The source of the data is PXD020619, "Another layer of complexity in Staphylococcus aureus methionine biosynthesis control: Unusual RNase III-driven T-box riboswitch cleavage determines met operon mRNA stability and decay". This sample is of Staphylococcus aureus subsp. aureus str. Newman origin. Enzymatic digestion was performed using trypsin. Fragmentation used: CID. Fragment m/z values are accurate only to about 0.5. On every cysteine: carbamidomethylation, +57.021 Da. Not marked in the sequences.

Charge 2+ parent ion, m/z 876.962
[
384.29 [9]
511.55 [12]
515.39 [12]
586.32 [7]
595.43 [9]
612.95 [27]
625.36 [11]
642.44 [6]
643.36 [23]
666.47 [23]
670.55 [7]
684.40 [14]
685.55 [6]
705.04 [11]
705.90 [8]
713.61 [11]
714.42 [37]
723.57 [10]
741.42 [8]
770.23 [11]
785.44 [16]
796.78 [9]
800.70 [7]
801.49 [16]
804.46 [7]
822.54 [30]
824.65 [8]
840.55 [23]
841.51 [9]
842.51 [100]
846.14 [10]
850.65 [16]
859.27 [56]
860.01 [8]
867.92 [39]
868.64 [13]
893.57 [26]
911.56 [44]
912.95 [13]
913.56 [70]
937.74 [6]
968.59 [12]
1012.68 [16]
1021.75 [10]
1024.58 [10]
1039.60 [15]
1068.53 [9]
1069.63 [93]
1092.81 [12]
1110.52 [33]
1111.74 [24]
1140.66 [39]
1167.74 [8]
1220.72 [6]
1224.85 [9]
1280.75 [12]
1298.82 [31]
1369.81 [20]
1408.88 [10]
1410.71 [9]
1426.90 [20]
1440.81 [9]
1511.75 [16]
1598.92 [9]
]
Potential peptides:
  AAAIGAGTAGVAGAAGAMAASK(+8) (confident)
Monoisotopic mass: 1751.9080 Da
Protein: Elastin-binding protein EbpS (ebpS, A6QH29)
Species: Staphylococcus aureus
Residues whose order the peaks leave open: A1-I4, G7-T8, M18-A19
Assigned peaks: y10+ 842.51, y13+ 1069.63, y11+ 913.56, b12+ 911.56, parent-H2O++ 867.92, y14+ 1140.66, y8+ 714.42, b15+ 1110.52, y16+ 1298.82, b11-H2O+ 822.54, b12-H2O+ 893.57, b11+ 840.55, y7+ 643.36, b9-H2O+ 666.47, y18+ 1426.90, y17+ 1369.81, y12+ 1012.68, b20+ 1511.75, y9+ 785.44, b14+ 1039.60, b9+ 684.40, y16-H2O+ 1280.75, b13+ 968.59, y5+ 515.39, y18-H2O++ 705.04, y7-H2O+ 625.36, b10-H2O+ 723.57, b11+ iso1 841.51, b21+ 1598.92, b8-H2O+ 595.43, b19+ 1440.81, b5+ or y4+ 384.29, b16+ 1167.74, b10+ 741.42, y10-H2O+ 824.65, y6+ 586.32, b17-H2O+ 1220.72